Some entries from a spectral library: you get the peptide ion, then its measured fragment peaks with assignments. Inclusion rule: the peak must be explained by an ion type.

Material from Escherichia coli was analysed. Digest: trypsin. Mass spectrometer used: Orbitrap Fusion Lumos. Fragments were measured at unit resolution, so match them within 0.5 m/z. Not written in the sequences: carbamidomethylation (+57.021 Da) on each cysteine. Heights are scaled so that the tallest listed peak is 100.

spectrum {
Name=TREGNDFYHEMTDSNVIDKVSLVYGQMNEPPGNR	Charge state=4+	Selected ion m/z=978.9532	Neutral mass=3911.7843
# m/z	Abund [%]	ion
175.1	12	y1
241.2	8	b2-NH3
359.2	5	a3
416.2	5	a4
426.2	9	b4-H2O or y4-NH3
443.3	18	y4
522.3	12	y5-H2O
523.2	29	y5-NH3
524.3	8	y5-NH3 iso1
540.3	100	y5
541.2	40	y5 iso1
561.1	12	b9^2
625.6	22	b10^2
673.2	61	b6
691.2	11	b11^2
799.3	14	b13^2
820.3	21	b7
821.3	9	b7 iso1
842.6	8	b14^2
899.8	27	b15^2
914.3	7	y8
948.8	9	b16^2
955.4	18	a8
983.4	49	b8
984.3	26	b8 iso1
1120.4	12	b9
1121.4	6	b9 iso1
1249.5	17	b10
1262.5	22	y11
1361.6	6	y12
1362.5	8	b11-H2O
1561.6	11	y14
1562.6	9	y14 iso1
1596.5	5	b13
1597.5	5	b13 iso1
}
Chance of being right: 0.99

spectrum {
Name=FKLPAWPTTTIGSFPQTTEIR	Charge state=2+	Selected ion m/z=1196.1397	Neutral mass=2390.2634
# m/z	Abund [%]	ion
159.2	49	imm(W)
175.2	11	y1
258.2	11	b2-H2O
270.3	27	y2-H2O
276.3	16	b2
288.3	21	y2
371.4	10	b3-H2O
389.3	23	b3
400.3	6	y3-NH3
417.3	10	y3
468.3	9	b4-H2O
486.4	4	b4
518.3	5	y4
539.3	5	b5-H2O
540.3	6	b5-NH3
557.3	12	b5
558.3	4	b5 iso1
568.4	6	y10^2
619.4	7	y5
743.4	5	b6
827.4	9	y7-NH3
828.5	5	y7-NH3 iso1
844.5	29	y7
845.4	10	y7 iso1
974.5	4	y8-NH3
991.5	14	y8
1078.5	12	y9
1135.6	33	y10
1136.6	24	y10 iso1
1248.7	26	y11
1349.7	25	y12
1450.8	19	y13
1551.8	10	y14
1552.8	10	y14 iso1
1630.8	11	y15-H2O
1631.8	17	y15-NH3
1648.8	79	y15
1649.8	100	y15 iso1
1834.9	6	y16
1905.9	11	y17
1906.9	4	y17 iso1
}
Chance of being right: 0.99